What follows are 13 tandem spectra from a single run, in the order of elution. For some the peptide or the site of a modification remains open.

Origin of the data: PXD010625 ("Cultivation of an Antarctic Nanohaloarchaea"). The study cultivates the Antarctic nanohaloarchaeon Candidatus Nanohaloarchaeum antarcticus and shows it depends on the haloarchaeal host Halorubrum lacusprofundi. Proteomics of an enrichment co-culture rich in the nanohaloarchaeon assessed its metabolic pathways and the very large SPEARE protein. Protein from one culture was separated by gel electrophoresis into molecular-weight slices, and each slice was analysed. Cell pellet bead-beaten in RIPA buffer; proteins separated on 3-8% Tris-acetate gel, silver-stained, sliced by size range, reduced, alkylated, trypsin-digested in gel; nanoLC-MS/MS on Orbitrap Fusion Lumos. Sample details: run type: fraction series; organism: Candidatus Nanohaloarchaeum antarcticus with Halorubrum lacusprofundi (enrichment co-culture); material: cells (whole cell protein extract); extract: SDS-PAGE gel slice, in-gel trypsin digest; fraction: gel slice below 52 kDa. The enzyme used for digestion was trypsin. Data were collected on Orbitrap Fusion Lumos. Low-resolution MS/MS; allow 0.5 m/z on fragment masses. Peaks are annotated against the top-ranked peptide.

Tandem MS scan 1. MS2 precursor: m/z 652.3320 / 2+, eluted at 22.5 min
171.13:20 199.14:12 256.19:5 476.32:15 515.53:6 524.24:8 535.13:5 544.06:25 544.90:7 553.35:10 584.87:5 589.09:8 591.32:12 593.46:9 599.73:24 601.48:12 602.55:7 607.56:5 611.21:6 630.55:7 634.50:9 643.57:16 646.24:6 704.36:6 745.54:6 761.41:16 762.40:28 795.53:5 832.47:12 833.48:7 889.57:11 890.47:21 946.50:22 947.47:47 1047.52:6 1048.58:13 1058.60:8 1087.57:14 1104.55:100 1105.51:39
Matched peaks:
- 947.47: y10
- 762.40: y7
- 890.47: y9
- 643.57: p-18^2
- 476.32: y4
- 591.32: y5
- 524.24: b7-18
Putative peptide: VIGSGGAGNN[Deamidated]TISR
Confidence in the match: 0.90
Next best: none
Formula: C52H90N18O21
Order taken from the database: V1-S4, G6-A7, G8-N9, T11-R14

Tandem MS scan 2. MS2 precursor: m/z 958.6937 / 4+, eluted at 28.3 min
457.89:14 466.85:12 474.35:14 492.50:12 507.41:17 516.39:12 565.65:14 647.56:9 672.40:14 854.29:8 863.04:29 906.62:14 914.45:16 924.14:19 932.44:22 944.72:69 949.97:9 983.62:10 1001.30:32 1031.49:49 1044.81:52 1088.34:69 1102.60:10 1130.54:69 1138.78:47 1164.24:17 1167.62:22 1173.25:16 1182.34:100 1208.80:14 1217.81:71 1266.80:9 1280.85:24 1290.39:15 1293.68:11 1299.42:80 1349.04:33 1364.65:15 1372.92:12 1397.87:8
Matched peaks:
- 1130.54: b10
- 1031.49: b9
- 1001.30: y27^3
- 1280.85: b23^2
- 932.44: b8
- 914.45: b8-18
- 1364.65: b12
- 474.35: y4
- 466.85: b8^2
- 1372.92: b25^2
- 516.39: b9^2
- 1293.68: b11
- 647.56: b11^2
- 854.29: b23^3
Putative peptide: ARQEGC[Carbamidomethyl]ETVVYASTSSIYGNRTEPSPVDM[Carbamidomethyl]DVEAR
Confidence in the match: 0.15
Next best: ARQEGC[Carbamidomethyl]ETVVYASTSSIYGNRTEPSPVDMD[Carbamidomethyl]VEAR (confidence 0.10); ARQEGC[Carbamidomethyl]ETVVYASTSSIYGNRTEPSPVD[Carbamidomethyl]MDVEAR (confidence 0.10)
Same sequence; the site is what is uncertain.

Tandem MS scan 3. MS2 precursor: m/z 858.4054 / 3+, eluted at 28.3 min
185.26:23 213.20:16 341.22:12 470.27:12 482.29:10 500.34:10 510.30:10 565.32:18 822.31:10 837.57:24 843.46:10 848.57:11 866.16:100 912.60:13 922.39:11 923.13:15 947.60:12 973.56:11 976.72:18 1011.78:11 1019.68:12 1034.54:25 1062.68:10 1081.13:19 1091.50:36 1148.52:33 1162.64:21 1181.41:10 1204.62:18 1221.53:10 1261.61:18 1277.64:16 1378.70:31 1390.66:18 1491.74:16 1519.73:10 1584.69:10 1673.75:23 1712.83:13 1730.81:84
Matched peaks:
- 866.16: y15^2
- 1730.81: y15
- 1091.50: y9
- 1148.52: y10
- 1034.54: y8
- 185.26: a2
- 1081.13: y19^2
- 1261.61: y11
- 1390.66: y12
- 213.20: b2
- 1712.83: y15-18
- 912.60: a9
- 947.60: y7
- 922.39: y16^2
- 1181.41: y21^2
- 1519.73: y13
- 500.34: b5
- 510.30: y4
- 482.29: b5-18
- 843.46: b8
Putative peptide: IVEASETLPNEELGGSQH[Carbamidomethyl]DAYEK
Confidence in the match: 0.40
Next best: IVEASETLPNEELGGSQHD[Carbamidomethyl]AYEK (confidence 0.20); IVEASETLPNEE[Carbamidomethyl]LGGSQHDAYEK (confidence 0.05)
Same sequence; the site is what is uncertain.

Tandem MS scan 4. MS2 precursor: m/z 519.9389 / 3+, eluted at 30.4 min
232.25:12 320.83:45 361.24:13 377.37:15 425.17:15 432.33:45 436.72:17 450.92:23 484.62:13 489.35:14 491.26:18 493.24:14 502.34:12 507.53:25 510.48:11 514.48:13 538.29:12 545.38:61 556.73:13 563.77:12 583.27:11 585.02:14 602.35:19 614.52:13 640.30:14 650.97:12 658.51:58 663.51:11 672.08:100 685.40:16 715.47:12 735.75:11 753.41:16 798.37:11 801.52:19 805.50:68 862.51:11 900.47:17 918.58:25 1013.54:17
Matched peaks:
- 672.08: y11^2
- 805.50: y7
- 545.38: y5
- 658.51: y6
- 432.33: y4
- 320.83: b5^2
- 507.53: b8^2
- 918.58: y8
- 450.92: b7^2 or y8-18^2
- 491.26: y12^3
- 1013.54: b8
- 900.47: b7
- 753.41: b6
- 377.37: b6^2
- 640.30: b5
- 614.52: y10^2
- 361.24: y3
- 556.73: y9^2
- 563.77: b9^2
- 232.25: y2
Putative peptide: SKDDH[Carbamidomethyl]LFLLAEGR
Confidence in the match: 0.70
Next best: none

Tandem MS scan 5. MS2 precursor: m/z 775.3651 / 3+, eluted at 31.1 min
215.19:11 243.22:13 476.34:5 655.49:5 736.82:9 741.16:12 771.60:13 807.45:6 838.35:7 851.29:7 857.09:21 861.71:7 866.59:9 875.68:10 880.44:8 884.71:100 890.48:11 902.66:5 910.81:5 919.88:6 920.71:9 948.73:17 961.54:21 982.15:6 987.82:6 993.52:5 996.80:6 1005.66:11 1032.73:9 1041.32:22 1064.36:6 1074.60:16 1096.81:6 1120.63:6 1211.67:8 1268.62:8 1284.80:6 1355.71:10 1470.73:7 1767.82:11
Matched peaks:
- 884.71: y17^2
- 1041.32: y21^2
- 961.54: y9
- 948.73: y19^2
- 1074.60: y10
- 243.22: b2
- 771.60: y15^2
- 1767.82: y17
- 215.19: a2
- 890.48: y8
- 1005.66: y20^2
- 1355.71: y13
- 875.68: y17-18^2
- 1032.73: y21-17^2
- 1268.62: y12
- 1211.67: y11
- 1470.73: y14
- 982.15: b20^2
- 919.88: y18^2
- 476.34: y4
Putative peptide: IEANGAPEADSGHLADALDDVSR isolated at M+1
Confidence in the match: 0.98
Next best: none
Formula: C95H151N29O39
Order taken from the database: I1-E2, P7-E8, D16-D19, V21-R23

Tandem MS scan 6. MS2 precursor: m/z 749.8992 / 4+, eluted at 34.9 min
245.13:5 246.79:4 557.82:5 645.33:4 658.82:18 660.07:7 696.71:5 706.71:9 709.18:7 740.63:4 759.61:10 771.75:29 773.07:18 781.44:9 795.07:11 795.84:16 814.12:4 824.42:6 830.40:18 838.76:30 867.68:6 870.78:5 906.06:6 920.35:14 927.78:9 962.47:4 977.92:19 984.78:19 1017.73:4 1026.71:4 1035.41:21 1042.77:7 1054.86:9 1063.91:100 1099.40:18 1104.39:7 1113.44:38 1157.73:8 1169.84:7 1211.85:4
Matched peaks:
- 1063.91: b20^2
- 1113.44: b21^2
- 838.76: b16^2
- 771.75: y7
- 1035.41: b19^2
- 977.92: b18^2
- 658.82: y6
- 920.35: b17^2
- 795.07: b15^2
- 759.61: b14^2
- 1054.86: b20-18^2
- 927.78: y9
- 706.71: b6
- 1157.73: y11
- 1042.77: y10
- 709.18: b13^2
- 1169.84: b22^2
- 1104.39: b21-18^2
- 870.78: y8
- 1017.73: b9
- 645.33: b11^2
- 814.12: b23^3
Putative peptide: RIPIPEPVDRDGATASYDDGVLTVTLPK isolated at M+1
Confidence in the match: 0.99
Next best: none
Formula: C132H215N35O44
Order taken from the database: R1-E6, P7-D9, R10-D11, G12-A13, V24-K28

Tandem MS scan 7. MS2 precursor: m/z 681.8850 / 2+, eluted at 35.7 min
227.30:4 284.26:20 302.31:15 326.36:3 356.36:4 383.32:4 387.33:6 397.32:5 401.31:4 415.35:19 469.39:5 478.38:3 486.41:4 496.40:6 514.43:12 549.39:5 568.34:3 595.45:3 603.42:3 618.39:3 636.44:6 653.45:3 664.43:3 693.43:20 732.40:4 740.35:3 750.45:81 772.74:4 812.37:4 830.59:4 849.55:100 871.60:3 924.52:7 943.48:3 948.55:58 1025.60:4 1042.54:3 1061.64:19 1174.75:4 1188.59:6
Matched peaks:
- 849.55: y9
- 750.45: y8
- 948.55: y10
- 693.43: y7
- 284.26: b3-18
- 1061.64: y11
- 415.35: b4
- 302.31: b3
- 514.43: b5
- 496.40: b5-18
- 636.44: y6
- 1188.59: b13
- 387.33: a4
- 549.39: y5
- 397.32: b4-18
- 486.41: a5
- 732.40: y8-18
- 1174.75: y12
- 595.45: b6-18
- 653.45: b7-17
- 871.60: b10
- 618.39: y6-18
Putative peptide: STLLVVGGSGFIGR
Confidence in the match: 0.90
Next best: none
Formula: C61H103N17O18
Order taken from the database: S1-T2, F11-G13

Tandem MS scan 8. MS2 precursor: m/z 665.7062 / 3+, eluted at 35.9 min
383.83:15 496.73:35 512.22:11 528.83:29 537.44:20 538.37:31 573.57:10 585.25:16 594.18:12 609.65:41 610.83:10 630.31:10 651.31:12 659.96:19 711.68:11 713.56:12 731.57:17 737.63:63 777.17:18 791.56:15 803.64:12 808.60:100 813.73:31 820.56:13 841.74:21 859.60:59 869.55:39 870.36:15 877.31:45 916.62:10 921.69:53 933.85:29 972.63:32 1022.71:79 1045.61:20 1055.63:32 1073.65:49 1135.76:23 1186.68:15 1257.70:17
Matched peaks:
- 808.60: y7
- 1022.71: y9
- 737.63: y6
- 921.69: y8
- 877.31: y16^2
- 609.65: y5
- 496.73: y4
- 528.83: b10-18^2
- 1135.76: y10
- 659.96: p-18^3
- 731.57: b7
- 791.56: y7-17
- 713.56: b7-18
- 512.22: y9^2
- 630.31: b12^2 or b6
- 573.57: b5
- 610.83: y5+i
Putative peptide: KLAEMGTQ[Deamidated]ITLAQLLAHR
Confidence in the match: 0.85
Next best: none
Formula: C87H151N25O26S
Order taken from the database: K1-L2, A3-M5, G6-T7, L15-R18

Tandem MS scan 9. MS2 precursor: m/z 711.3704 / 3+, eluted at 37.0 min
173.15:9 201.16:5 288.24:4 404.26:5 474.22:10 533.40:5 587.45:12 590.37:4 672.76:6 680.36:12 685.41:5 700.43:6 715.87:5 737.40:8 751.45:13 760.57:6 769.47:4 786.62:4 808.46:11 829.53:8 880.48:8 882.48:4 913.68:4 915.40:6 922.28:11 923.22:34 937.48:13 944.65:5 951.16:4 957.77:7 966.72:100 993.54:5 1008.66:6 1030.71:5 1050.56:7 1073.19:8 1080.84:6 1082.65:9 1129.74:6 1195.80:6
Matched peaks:
- 966.72: y17^2
- 923.22: y16^2
- 751.45: y7
- 937.48: y8
- 680.36: y6
- 173.15: a2
- 1082.65: b10
- 880.48: b8-18
- 1050.56: y9
- 1195.80: b11
- 760.57: y13^2
- 533.40: y5
- 404.26: y4
- 201.16: b2
- 769.47: b7
- 951.16: b17^2
- 288.24: b3
Putative peptide: TVSPLDREAIIE[Carbamidomethyl]AFEATGR
Confidence in the match: 0.65
Next best: TVSPLDREAIIEAFE[Carbamidomethyl]ATGR (confidence 0.05)
Same sequence; the site is what is uncertain.

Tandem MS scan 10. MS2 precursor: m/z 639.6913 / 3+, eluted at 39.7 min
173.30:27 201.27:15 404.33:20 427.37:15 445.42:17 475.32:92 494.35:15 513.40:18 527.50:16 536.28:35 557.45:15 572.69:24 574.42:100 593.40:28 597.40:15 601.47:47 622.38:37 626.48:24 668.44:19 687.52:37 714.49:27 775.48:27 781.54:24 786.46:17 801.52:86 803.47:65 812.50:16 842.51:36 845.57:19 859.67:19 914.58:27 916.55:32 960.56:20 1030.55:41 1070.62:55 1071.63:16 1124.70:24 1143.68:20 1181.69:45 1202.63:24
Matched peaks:
- 1070.62: b10
- 601.47: y6 or b11^2
- 842.51: b8
- 536.28: b10^2
- 714.49: y7
- 1202.63: y11
- 626.48: b6
- 960.56: y9
- 845.57: y8
- 513.40: b5
- 445.42: y4
- 1071.63: b10+i
- 427.37: y4-18
Putative peptide: RVSGLISELDMLGVINAK isolated at M+2
Confidence in the match: 0.90
Next best: none
Formula: C83H147N23O26S
Order taken from the database: R1-L5, L12-V14, I15-K18

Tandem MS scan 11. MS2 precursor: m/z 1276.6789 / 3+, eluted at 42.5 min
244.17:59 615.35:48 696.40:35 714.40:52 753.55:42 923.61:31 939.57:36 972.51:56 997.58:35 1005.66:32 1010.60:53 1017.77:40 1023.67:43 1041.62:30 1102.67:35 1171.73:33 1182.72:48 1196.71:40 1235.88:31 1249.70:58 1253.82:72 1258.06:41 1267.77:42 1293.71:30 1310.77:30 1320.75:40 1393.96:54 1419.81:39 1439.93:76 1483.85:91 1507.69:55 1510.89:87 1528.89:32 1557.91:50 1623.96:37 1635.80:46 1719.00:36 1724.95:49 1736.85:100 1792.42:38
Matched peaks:
- 1736.85: b17
- 1510.89: y14
- 1439.93: y13
- 1253.82: y12
- 244.17: y2
- 1507.69: y29^2
- 1393.96: y27^2
- 1010.60: y9
- 714.40: b7
- 615.35: b6
- 1182.72: y11
- 1635.80: b16
- 753.55: y7
- 1258.06: y24^2
- 1017.77: b20^2
- 1792.42: b35^2
- 1623.96: y15
- 1102.67: b22^2
- 696.40: b7-18
- 997.58: y19^2
- 1005.66: y29^3
- 1293.71: y25^2
- 1041.62: b10
Putative peptide: VSEIDAVVEVAEAHDATPEAVAIAWATAKEPVVTIPK isolated at M+1
Confidence in the match: 0.99
Next best: none
Formula: C172H276N42O56
Order taken from the database: V1-A6, E9-V10, A11-E12, H14-A16, E19-A20, V21-A22, T27-A28, K29-E30, P31-I35, P36-K37

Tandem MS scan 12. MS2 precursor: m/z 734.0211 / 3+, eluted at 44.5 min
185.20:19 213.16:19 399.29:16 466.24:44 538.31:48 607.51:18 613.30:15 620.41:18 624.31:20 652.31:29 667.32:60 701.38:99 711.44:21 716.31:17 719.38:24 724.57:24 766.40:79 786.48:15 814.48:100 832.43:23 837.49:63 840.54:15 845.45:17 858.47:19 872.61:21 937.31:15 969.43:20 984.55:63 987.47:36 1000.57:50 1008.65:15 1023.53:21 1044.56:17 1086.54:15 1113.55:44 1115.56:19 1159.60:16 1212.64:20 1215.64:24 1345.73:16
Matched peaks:
- 701.38: a7
- 766.40: y6
- 837.49: y7
- 984.55: y8
- 667.32: y5
- 538.31: y4
- 1113.55: y9
- 987.47: b9
- 1215.64: b11
- 711.44: b7-18
- 1212.64: y10
- 969.43: b9-18
- 858.47: b8
- 613.30: b6-17
- 1086.54: b10
- 840.54: b8-18
Putative peptide: ITANETVEEVEFAVEDFTR isolated at M+1
Confidence in the match: 0.90
Next best: none
Formula: C96H147N23O36
Order taken from the database: I1-E8, D16-R19

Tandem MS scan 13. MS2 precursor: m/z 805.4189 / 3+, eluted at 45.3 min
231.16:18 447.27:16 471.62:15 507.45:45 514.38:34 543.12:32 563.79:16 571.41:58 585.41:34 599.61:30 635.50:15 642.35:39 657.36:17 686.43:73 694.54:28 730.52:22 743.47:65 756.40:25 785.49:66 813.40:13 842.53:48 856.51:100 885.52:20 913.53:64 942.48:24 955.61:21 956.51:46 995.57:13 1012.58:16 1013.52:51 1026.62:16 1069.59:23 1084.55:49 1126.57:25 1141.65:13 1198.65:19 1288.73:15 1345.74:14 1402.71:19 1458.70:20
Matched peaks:
- 856.51: y8
- 686.43: y6
- 785.49: y7
- 571.41: y11^2
- 1013.52: b9
- 507.45: b9^2
- 514.38: y4
- 585.41: y5
- 756.40: b7
- 1126.57: b10
- 942.48: b8
- 730.52: b13^2
- 955.61: y9
- 231.16: b2
- 657.36: b6
- 1026.62: y10
- 447.27: b4
- 563.79: b10^2
- 1288.73: y12
- 1141.65: y11
- 995.57: b9-18
Putative peptide: TETDPIVE[Carbamidomethyl]AIFDAVAVTAPEIR
Confidence in the match: 0.55
Next best: TETD[Carbamidomethyl]PIVEAIFDAVAVTAPEIR (confidence 0.10)
Same sequence; the site is what is uncertain.